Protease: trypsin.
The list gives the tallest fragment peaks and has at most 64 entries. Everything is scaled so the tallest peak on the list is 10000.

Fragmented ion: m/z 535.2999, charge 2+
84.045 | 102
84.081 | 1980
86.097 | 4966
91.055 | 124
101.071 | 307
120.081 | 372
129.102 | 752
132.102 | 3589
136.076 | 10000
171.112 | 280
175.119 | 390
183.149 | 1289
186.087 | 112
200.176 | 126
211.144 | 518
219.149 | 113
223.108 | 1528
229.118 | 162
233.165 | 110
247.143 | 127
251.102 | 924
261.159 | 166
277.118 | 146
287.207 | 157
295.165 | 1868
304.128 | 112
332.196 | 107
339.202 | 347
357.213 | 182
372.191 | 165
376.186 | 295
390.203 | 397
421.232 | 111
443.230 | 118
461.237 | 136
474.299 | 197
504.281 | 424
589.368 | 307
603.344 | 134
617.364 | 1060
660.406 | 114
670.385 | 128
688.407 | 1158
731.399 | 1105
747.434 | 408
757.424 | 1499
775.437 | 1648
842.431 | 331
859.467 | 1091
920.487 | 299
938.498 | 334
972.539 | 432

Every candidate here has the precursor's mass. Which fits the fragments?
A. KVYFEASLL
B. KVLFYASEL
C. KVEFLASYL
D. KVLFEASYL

Selected: C, KVEFLASYL. The matched b and y ions number 3 for A, 3 for B, 9 for C and 7 for D.

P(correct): 0.99
Assignments: 132.10 [y1], 295.17 [y2], 842.43 [y7], 357.21 [b3], 504.28 [b4], 617.36 [b5], 688.41 [b6], 775.44 [b7], 938.50 [b8], 211.14 [b2-NH3], 339.20 [b3-H2O], 757.42 [b7-H2O], 920.49 [b8-H2O], 461.24 [b8-NH3++], 200.18 [a2], 589.37 [a5], 660.41 [a6], 223.11 [internal SY-CO], 229.12 [internal VE], 233.17 [internal FL-CO], 251.10 [internal SY], 261.16 [internal FL], 277.12 [internal EF], 332.20 [internal FLA], 372.19 [internal EFL-H2O], 376.19 [internal VEF], 390.20 [internal EFL], 84.05 [immonium E-H2O], 84.08 [immonium K-NH3], 86.10 [immonium L/I], 120.08 [immonium F], 136.08 [immonium Y]